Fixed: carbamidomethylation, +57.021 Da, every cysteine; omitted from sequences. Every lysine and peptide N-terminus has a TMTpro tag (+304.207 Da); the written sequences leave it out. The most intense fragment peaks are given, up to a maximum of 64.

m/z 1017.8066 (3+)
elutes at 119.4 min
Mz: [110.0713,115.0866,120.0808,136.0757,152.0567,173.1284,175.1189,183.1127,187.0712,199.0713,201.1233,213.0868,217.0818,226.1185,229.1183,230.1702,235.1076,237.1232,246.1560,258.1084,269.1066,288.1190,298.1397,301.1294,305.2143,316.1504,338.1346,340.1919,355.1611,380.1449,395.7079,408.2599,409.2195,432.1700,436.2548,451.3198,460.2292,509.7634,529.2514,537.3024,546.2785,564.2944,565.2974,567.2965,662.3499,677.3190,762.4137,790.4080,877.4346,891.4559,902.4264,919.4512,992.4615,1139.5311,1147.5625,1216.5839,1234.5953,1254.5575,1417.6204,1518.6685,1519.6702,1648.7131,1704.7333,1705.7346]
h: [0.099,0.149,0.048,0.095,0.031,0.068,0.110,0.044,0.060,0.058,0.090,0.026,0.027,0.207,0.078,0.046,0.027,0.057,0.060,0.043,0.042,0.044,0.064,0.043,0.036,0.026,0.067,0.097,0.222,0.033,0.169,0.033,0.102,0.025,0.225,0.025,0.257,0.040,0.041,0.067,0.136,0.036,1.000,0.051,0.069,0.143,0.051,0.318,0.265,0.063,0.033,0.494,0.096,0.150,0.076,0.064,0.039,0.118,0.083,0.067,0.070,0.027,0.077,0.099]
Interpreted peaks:
175.1189 y1 +R
246.1560 y2 +A
409.2195 y3 +Y
546.2785 y4 +H
677.3190 y5 +M
395.7079 y6++ +I
877.4346 y7 +S
992.4615 y8 +D
1139.5311 y9 +F
1254.5575 y10 +D
1417.6204 y11 +Y
1518.6685 y12 +T
1704.7333 y14 +GE
436.2548 b1 +M
565.2974 b2 +E
662.3499 b3 +P
790.4080 b4 +Q
919.4512 b5 +E
1147.5625 b7 +VE
1234.5953 b8 +S
529.2514 y4-NH3
902.4264 b5-NH3
1216.5839 b8-H2O
408.2599 a1
537.3024 a2
762.4137 a4
891.4559 a5
173.1284 int. SL-CO
183.1127 int. SL-H2O
187.0712 int. GE
199.0713 int. ES-H2O
201.1233 int. SL
217.0818 int. ES
226.1185 int. PQ
229.1183 int. EV
235.1076 int. YA
258.1084 int. QE
269.1066 int. MH
288.1190 int. GET
298.1397 int. VES-H2O
301.1294 int. HY
316.1504 int. VES
355.1611 int. EPQ
380.1449 int. TYD
432.1700 int. MHY
110.0713 H immonium
120.0808 F immonium
136.0757 Y immonium
305.2143 intact tag
1519.6702 y12 iso1
1705.7346 y14 iso1
Leading candidate: MEPQEVESLGETYDFDSIMHYAR - almost certain, 99%
Modifications: only the fixed ones; Calculated mass: 3050.3962 Da; Mass error: +0.6 ppm; Backbone bonds with an ion: 20 of 22; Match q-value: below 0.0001; Taxon: Homo sapiens; Residues the ladder does not order: V6-E7, G10-E11

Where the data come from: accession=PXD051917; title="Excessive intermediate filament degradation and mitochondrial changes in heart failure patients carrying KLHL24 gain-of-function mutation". The sample originates from Homo sapiens. Proteins were digested with trypsin. Instrument: Orbitrap Exploris 480, HCD.